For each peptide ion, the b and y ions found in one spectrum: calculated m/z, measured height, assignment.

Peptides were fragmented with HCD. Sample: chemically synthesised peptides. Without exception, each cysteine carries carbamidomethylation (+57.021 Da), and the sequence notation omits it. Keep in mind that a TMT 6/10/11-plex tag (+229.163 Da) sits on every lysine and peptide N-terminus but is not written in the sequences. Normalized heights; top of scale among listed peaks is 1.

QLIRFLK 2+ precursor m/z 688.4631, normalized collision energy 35
358.229 <0.77> (b1+)
370.753 <0.04> (b4++)
376.276 <1.00> (y1+)
396.768 <0.08> (y4++)
444.287 <0.05> (b5++)
453.310 <0.15> (y5++)
471.313 <0.54> (b2+)
489.360 <0.28> (y2+)
500.829 <0.15> (b6++)
584.397 <0.44> (b3+)
636.428 <0.59> (y3+)
740.498 <0.34> (b4+)
792.529 <0.18> (y4+)
887.566 <0.11> (b5+)
905.613 <0.20> (y5+)
1000.651 <0.30> (b6+)

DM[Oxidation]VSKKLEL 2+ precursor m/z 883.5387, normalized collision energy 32
345.197 <0.31> (b1+)
492.233 <0.10> (b2+)
544.876 <0.06> (y5++)
588.392 <0.12> (y6++)
591.301 <0.09> (b3+)
637.926 <0.07> (y7++)
696.928 <0.29> (b6++)
711.444 <0.76> (y8++)
731.486 <0.20> (y4+)
753.470 <0.48> (b7++)
817.991 <1.00> (b8++)
1035.591 <0.04> (b5+)
1088.744 <0.07> (y5+)
1175.776 <0.16> (y6+)
1274.845 <0.07> (y7+)
1421.880 <0.07> (y8+)

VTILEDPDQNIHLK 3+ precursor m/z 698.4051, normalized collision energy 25
313.713 <0.24> (y3++)
329.239 <0.06> (b1+)
370.255 <0.05> (y4++)
376.276 <0.20> (y1+)
427.276 <0.06> (y5++)
430.286 <0.02> (b2+)
489.360 <0.19> (y2+)
491.306 <0.20> (y6++)
543.370 <0.04> (b3+)
548.819 <0.01> (y7++)
597.346 <1.00> (y8++)
626.419 <0.32> (y3+)
654.859 <0.06> (y9++)
656.454 <0.05> (b4+)
739.503 <0.04> (y4+)
775.922 <0.03> (y11++)
785.497 <0.07> (b5+)
802.928 <0.16> (b12++)
832.464 <0.02> (y12++)
853.546 <0.03> (y5+)
859.470 <0.10> (b13++)
882.988 <0.05> (y13++)
900.524 <0.55> (b6+)
1112.604 <0.11> (b8+)
1193.684 <0.01> (y8+)
1240.662 <0.02> (b9+)
1467.789 <0.04> (b11+)

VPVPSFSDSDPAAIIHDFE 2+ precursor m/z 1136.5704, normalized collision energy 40
148.060 <0.02> (y1+)
295.129 <0.01> (y2+)
329.239 <1.00> (b1+)
410.156 <0.01> (y3+)
426.291 <0.20> (b2+)
525.360 <0.66> (b3+)
547.215 <0.31> (y4+)
660.299 <0.05> (y5+)
709.445 <0.07> (b5+)
856.513 <0.05> (b6+)
943.545 <0.02> (b7+)
1012.510 <0.04> (y9+)
1058.572 <0.04> (b8+)
1145.604 <0.02> (b9+)
1260.631 <0.16> (b10+)
1428.721 <0.01> (b12+)
1499.758 <0.01> (b13+)

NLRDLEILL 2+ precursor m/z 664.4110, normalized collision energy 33
132.102 <0.03> (y1+)
245.186 <0.16> (y2+)
344.213 <0.02> (b1+)
364.716 <0.28> (b4++)
421.258 <0.02> (b5++)
485.780 <0.51> (b6++)
542.322 <0.58> (b7++)
598.864 <1.00> (b8++)
600.397 <0.01> (y5+)
728.425 <0.03> (b4+)
970.552 <0.08> (b6+)
984.609 <0.01> (y8+)
1083.636 <0.09> (b7+)
1196.720 <0.02> (b8+)

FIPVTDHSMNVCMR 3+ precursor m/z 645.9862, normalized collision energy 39
175.119 <0.15> (y1+)
306.159 <0.04> (y2+)
377.239 <0.48> (b1+)
466.190 <0.07> (y3+)
490.323 <1.00> (b2+)
517.720 <0.03> (y8++)
520.292 <0.06> (b7++)
563.808 <0.07> (b8++)
565.258 <0.07> (y4+)
587.375 <0.04> (b3+)
679.301 <0.15> (y5+)
686.444 <0.14> (b4+)
723.818 <0.03> (y12++)
787.492 <0.05> (b5+)
810.342 <0.19> (y6+)
897.374 <0.34> (y7+)
902.518 <0.25> (b6+)
1034.433 <0.05> (y8+)
1149.460 <0.01> (y9+)
1250.507 <0.03> (y10+)

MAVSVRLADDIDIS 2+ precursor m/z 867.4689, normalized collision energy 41
361.211 <1.00> (b1+)
432.248 <1.00> (b2+)
531.316 <0.43> (b3+)
618.348 <0.49> (b4+)
717.417 <0.28> (b5+)
1017.521 <0.06> (y9+)
1116.589 <0.02> (y10+)
1203.622 <0.04> (y11+)
1302.690 <0.02> (y12+)
1373.727 <0.02> (y13+)